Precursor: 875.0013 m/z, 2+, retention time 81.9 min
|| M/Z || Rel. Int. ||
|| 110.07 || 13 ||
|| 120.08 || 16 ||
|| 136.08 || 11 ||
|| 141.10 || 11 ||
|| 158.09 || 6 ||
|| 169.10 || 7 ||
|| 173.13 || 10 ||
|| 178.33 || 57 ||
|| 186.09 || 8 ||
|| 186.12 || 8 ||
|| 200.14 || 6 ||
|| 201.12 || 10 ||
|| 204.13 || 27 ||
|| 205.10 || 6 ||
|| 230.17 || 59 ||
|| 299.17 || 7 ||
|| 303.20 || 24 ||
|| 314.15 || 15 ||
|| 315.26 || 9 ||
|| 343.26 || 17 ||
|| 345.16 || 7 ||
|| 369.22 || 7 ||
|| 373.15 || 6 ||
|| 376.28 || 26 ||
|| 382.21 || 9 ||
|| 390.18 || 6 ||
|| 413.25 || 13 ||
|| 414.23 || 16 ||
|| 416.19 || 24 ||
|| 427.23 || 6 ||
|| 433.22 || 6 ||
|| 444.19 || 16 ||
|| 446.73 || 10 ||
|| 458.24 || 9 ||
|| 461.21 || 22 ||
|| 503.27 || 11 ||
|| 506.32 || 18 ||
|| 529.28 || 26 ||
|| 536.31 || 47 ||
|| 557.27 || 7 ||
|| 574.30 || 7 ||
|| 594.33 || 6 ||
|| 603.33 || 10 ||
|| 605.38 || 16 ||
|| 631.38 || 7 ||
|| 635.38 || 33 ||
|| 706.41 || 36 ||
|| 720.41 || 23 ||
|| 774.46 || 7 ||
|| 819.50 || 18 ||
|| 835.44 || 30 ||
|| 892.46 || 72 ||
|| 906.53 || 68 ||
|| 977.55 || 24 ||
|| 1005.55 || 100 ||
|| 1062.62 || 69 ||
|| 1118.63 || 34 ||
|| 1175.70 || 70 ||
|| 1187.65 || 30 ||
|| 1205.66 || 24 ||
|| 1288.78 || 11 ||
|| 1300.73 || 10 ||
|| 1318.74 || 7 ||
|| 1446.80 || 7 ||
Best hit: FGANAILGVSLAVC[Carbamidomethyl]K[TMT6plex]
Probability: 99%
Mods: carbamidomethylation on C14 and a TMT 6/10/11-plex tag on K15
Chemical formula: C76[13C]4H134N19[15N]O21S
Precursor mass error: +1.3 ppm
Explained intensity: 41%
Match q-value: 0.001
Annotated peaks: y1 = 376.28, y2 = 536.31, y3 = 635.38, y4 = 706.41, y5 = 819.50, y6 = 906.53, y8 = 1062.62, y9 = 1175.70, y10 = 1288.78, b2 = 205.10, b4 = 390.18, b5 = 461.21, b6 = 574.30, b4-NH3 = 373.15, b5-NH3 = 444.19, b6-NH3 = 557.27, a5 = 433.22, internal-NAI = 299.17, internal-GANA = 314.15, imm F = 120.08, intact tag = 230.17

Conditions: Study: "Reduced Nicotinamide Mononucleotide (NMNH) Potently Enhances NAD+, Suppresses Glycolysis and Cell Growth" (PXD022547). Taxon: Homo sapiens. Recorded for this sample: material: cultured cells. For digestion, trypsin was used. Spectra from Orbitrap Fusion Lumos, fragmentation method HCD.